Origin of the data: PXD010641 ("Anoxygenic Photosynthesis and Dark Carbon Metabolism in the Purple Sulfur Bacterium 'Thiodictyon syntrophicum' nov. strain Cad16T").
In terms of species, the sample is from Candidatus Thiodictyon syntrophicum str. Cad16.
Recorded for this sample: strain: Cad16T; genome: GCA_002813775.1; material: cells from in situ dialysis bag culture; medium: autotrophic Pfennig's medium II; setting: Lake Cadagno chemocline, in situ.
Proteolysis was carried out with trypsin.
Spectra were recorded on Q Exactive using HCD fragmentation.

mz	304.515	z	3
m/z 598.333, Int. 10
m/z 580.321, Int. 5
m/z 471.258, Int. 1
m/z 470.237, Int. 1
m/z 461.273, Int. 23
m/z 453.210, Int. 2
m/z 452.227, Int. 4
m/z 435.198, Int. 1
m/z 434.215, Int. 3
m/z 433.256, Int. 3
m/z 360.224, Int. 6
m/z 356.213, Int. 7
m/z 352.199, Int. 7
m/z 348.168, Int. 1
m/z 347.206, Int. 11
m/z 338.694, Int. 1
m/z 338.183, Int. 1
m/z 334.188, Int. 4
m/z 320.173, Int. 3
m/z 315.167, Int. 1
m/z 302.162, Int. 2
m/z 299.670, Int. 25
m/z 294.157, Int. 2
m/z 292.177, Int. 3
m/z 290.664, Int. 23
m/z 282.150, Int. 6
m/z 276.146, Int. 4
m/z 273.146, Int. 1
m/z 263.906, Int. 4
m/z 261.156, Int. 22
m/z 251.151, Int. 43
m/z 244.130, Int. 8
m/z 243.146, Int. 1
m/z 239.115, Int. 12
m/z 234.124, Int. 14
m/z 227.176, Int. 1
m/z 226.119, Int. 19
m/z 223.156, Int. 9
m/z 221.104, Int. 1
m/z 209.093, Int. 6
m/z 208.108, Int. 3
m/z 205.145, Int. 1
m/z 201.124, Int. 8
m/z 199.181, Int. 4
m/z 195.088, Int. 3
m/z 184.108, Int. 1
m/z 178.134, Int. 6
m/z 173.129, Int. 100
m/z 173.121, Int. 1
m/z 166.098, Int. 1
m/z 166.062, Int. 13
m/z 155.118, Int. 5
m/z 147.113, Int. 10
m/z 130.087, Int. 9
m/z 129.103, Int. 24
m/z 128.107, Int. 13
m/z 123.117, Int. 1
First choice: SILHTVNK (0.99)
Mods: none
Elemental formula: C40H70N12O12
Calculated monoisotopic mass: 910.5236 Da
Matched intensity: 76%
Bonds covered: 6 of 7
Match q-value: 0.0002
Organism: Candidatus Thiodictyon
Residues the ladder does not order: S1-I2
Interpreted peaks: 129.103 [y1-H2O], 130.087 [y1-NH3], 147.113 [y1], 173.129 [a2], 199.181 [int IL-CO], 201.124 [b2], 221.104 [int HT-H2O], 223.156 [int LH-CO], 227.176 [int IL], 239.115 [int HT], 243.146 [y2-H2O], 244.130 [y2-NH3], 251.151 [int LH], 261.156 [y2], 290.664 [y5-H2O^2], 299.670 [y5^2], 315.167 [int TVN], 320.173 [int HTV-H2O], 334.188 [int LHT-H2O], 338.183 [int HTV], 347.206 [y6-H2O^2], 352.199 [int LHT], 356.213 [y6^2], 360.224 [y3], 433.256 [b4-H2O], 452.227 [int HTVN], 461.273 [y4], 580.321 [y5-H2O], 598.333 [y5]